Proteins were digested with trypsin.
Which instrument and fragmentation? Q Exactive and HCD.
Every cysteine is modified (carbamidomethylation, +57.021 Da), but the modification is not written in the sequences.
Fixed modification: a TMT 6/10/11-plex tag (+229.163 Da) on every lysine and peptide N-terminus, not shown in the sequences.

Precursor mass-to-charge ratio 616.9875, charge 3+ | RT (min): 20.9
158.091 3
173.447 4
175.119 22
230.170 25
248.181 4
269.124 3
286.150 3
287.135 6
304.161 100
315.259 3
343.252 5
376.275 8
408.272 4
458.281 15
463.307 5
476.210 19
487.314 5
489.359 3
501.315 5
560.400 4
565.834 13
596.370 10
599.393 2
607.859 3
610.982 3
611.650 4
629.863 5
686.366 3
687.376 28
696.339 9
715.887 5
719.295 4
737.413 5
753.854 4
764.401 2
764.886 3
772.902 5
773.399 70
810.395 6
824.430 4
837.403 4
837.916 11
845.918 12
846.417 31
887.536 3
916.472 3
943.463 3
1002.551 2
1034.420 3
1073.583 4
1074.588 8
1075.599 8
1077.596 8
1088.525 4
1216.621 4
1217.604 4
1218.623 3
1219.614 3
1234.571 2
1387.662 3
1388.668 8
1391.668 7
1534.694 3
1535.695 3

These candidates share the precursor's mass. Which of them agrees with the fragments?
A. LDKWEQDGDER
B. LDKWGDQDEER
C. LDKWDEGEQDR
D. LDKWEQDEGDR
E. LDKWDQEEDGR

Answer: A, LDKWEQDGDER.

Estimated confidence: almost certain
Annotation:
y1	175.119
y2	304.161
y4	476.210
y6	719.295
y8	1034.420
y9	1391.668
y9^2+	696.339
y10^2+	753.854
b1	343.252
b2	458.281
b3^2+	408.272
b4^2+	501.315
b5^2+	565.834
b6^2+	629.863
b7^2+	687.376
b8^2+	715.887
b9^2+	773.399
b10^2+	837.916
y1-NH3	158.091
y2-H2O	286.150
y2-NH3	287.135
b9-H2O^2+	764.401
b9-NH3^2+	764.886
a1	315.259
p-H2O^3+	610.982
cleaved tag	230.170